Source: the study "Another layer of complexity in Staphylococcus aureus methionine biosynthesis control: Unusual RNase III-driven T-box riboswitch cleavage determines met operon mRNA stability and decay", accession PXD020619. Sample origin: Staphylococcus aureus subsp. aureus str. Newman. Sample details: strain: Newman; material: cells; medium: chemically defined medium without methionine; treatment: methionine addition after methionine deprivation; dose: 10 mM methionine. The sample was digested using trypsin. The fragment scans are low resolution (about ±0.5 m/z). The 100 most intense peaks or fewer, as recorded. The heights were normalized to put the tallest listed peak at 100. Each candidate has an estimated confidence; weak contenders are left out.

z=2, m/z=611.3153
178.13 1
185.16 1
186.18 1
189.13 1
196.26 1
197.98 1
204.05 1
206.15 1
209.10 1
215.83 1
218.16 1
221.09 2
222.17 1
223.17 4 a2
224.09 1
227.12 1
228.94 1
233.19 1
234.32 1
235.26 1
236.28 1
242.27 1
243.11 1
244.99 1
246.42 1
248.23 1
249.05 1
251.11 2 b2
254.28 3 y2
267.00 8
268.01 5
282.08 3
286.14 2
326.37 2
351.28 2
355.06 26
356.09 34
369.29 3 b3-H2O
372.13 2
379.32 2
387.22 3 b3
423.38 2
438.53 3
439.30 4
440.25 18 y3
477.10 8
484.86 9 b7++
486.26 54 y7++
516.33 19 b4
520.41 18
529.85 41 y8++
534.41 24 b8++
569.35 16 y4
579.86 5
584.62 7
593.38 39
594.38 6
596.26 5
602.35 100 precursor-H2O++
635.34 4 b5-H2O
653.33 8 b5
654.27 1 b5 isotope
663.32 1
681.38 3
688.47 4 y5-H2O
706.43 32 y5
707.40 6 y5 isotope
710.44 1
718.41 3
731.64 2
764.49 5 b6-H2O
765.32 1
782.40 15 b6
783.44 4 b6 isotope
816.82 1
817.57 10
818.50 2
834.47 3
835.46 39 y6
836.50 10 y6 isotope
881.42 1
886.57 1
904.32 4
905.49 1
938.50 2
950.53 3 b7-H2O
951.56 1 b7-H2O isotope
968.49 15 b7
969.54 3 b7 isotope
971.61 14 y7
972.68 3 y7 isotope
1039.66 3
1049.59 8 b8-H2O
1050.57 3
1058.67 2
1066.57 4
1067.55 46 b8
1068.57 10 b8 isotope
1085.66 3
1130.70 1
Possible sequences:
- YSK(+8)EHEWVK(+8) [99%]
Modified residues: a heavy SILAC label on K3 and a heavy SILAC label on K9 | Chemical formula: C44[13C]12H80N10[15N]4O16 | Calculated monoisotopic mass: 1220.6161 Da | Backbone bonds with an ion: 8 of 8 | Protein match: Glycine cleavage system H protein (gcvH, A6QFB6) | Position in protein: 9-17 | Organism: Staphylococcus aureus | Residues whose order the peaks leave open: none